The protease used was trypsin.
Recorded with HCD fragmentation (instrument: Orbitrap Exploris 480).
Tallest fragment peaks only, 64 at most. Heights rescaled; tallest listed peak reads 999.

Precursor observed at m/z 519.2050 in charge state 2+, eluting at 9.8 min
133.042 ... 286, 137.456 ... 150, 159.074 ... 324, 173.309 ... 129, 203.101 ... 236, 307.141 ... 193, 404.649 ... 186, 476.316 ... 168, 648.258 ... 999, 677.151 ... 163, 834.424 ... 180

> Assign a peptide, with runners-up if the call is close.
1. TGAC[Carbamidomethyl]PEDC[Carbamidomethyl]K, 99%

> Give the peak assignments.
648.258 is y5, 159.074 is b2, 133.042 is Imm-C(cam), 307.141 is y2, 404.649 is y6^2

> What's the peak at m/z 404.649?
That's y6^2 at m/z 404.649, in other words the last 6 residues (CPEDCK), charge 2+.

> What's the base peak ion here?
It is y5 at m/z 648.258: the last 5 residues (PEDCK), charge 1+.

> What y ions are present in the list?
y2, y5 and y6.